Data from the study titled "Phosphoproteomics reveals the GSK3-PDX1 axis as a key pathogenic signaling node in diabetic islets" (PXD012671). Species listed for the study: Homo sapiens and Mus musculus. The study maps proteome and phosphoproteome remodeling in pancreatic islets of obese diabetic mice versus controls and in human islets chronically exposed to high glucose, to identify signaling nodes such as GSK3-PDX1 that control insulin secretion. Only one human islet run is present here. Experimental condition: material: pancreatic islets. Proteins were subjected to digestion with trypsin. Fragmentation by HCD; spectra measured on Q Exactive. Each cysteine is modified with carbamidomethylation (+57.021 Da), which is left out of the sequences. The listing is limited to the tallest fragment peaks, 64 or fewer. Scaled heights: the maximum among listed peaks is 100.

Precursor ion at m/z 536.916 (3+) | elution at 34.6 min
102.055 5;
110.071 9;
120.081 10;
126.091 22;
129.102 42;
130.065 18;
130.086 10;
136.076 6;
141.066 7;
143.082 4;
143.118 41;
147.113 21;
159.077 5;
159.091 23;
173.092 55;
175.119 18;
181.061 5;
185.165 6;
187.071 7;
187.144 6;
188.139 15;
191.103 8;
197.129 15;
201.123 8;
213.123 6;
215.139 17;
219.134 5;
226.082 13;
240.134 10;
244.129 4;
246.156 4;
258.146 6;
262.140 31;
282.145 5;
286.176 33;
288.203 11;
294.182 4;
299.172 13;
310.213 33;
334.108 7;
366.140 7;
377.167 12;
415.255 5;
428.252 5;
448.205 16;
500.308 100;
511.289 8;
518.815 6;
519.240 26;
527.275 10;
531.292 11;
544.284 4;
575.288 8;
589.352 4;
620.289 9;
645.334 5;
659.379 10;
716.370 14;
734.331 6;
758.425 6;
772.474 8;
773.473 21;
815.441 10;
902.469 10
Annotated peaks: y1 +K 147.11 | y2 +D 262.14 | y3 +D 377.17 | y4 +A 448.21 | y5 +A 519.24 | y6 +T 620.29 | y7 +N 734.33 | b4 428.25 | b5 +M[Oxidation] 575.29 | y1-H2O 129.10 | y1-NH3 130.09 | y2-H2O 244.13 | b5-CH4SO 511.29 | imm E 102.06 | imm W 159.09
Call: KLGEM[Oxidation]WNNTAADDK (very strong)
PTMs: oxidation on M5 | Chemical formula: C67H105N19O25S | Backbone bonds with an ion: 9 of 13